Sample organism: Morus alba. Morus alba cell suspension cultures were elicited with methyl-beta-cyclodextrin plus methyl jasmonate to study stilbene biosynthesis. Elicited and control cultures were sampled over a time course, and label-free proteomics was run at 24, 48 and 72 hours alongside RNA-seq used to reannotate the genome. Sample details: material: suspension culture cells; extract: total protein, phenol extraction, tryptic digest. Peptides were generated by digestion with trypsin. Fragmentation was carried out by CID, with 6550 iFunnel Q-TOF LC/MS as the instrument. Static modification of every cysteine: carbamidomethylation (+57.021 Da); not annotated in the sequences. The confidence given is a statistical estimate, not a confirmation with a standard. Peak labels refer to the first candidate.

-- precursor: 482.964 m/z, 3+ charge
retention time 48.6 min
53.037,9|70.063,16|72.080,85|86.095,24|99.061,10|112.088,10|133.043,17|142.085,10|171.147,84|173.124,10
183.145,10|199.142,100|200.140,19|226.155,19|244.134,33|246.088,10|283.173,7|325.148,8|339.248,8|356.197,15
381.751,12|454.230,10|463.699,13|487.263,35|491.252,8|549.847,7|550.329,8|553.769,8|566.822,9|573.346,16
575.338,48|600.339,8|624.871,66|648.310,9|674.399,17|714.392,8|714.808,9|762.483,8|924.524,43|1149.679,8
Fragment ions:
487.263  y4
244.134  y4 2+
600.339  y5 +L
714.392  y6 +N
924.524  y8 +PI
1149.679  y10 +PK
575.338  y10 2+
624.871  y11 2+ +V
674.399  y12 2+ +V
199.142  b2 +VV
566.822  y10-NH3 2+
171.147  a2
226.155  int(PK)
550.329  int(PKPIN)
70.063  immonium P
72.080  immonium V
86.095  immonium L/I
112.088  immonium R-NH3
ID: VVVPKPINLPSQR
Assignment confidence: very high
PTMs: none
Bond coverage: 7 of 12
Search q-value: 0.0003
Measured neutral mass: 1445.870 Da
Stretches of unproven order: P4-K5, P6-I7, P10-R13